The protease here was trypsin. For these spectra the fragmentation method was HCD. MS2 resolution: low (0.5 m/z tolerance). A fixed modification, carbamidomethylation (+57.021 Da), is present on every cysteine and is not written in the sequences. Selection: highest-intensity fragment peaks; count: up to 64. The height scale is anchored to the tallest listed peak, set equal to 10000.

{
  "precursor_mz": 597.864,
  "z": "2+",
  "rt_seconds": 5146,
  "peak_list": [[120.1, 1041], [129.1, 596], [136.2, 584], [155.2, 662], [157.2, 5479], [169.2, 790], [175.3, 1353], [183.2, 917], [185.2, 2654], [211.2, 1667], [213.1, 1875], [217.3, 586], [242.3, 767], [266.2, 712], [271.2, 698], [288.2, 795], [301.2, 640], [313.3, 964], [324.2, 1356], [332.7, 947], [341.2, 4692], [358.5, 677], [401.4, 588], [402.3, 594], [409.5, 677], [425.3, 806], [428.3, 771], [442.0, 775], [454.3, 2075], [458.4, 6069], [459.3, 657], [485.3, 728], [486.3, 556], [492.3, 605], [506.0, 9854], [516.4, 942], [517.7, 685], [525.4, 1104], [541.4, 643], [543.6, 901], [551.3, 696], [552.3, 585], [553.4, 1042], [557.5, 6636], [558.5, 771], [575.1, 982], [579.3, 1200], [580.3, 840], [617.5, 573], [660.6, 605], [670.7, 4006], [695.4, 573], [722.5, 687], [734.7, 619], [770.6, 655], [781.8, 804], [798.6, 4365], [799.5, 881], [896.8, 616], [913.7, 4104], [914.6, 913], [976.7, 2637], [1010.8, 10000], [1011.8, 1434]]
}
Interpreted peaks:
m/z 157.2: a2
m/z 175.3: y1
m/z 185.2: b2
m/z 401.4: y3
m/z 458.4: y4
m/z 459.3: y4 isotope
m/z 506.0: y9²⁺
m/z 525.4: b5
m/z 557.5: y5
m/z 558.5: y5 isotope
m/z 670.7: y6
m/z 798.6: y7
m/z 799.5: y7 isotope
m/z 913.7: y8
m/z 914.6: y8 isotope
m/z 1010.8: y9
m/z 1011.8: y9 isotope
First choice: AIPDQLVGIIR (high)
Chemical formula: C54H95N15O15
Matched intensity: 58%
Cleavages seen: 8 of 10
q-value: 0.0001
Protein: Citrate synthase (gltA, Q9RWB2)
Residues whose order the peaks leave open: A1-I2